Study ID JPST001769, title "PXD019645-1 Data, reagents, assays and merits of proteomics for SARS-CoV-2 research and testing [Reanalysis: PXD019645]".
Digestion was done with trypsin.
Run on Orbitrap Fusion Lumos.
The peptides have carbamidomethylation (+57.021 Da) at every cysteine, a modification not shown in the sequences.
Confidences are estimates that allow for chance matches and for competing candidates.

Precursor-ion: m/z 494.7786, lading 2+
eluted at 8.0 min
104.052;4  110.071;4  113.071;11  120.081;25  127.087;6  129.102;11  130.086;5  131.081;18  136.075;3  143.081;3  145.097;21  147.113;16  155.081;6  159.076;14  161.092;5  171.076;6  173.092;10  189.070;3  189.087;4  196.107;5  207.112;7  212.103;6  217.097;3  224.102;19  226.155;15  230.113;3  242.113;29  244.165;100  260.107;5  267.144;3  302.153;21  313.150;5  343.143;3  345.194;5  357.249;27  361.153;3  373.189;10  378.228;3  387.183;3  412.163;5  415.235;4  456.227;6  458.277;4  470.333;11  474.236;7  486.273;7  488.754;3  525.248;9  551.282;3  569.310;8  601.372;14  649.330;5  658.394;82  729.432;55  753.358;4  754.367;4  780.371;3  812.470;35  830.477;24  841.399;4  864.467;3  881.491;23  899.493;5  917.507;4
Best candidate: ASTAGMILPK
Match confidence: high, 99%
Other contenders: none found
Mods: none | Elemental formula: C43H77N11O13S | Error: +0.3 ppm | Matched intensity: 74% | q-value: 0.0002 | Neutral mass: 987.543 Da
Peak labels: y1 at 147.113, y2 at 244.165, y3 at 357.249, y4 at 470.333, y5 at 601.372, y6 at 658.394, y7 at 729.432, y8 at 830.477, y9 at 917.507, b2 at 159.076, y1-H2O at 129.102, y1-NH3 at 130.086, y2-H2O at 226.155, y8-H2O at 812.470, y9-H2O at 899.493, b3-H2O at 242.113, b4-H2O at 313.150, a2 at 131.081, int(TA-CO) at 145.097, int(TA-H2O) at 155.081, int(ST-CO) at 161.092, int(ST-H2O) at 171.076, int(TA) at 173.092, int(GM) at 189.070, int(ST) at 189.087, int(TAG-H2O) at 212.103, int(TAG) at 230.113, int(AGM) at 260.107, int(GMI) at 302.153, int(TAGM) at 361.153, int(AGMI) at 373.189, int(GMIL) at 415.235, imm M at 104.052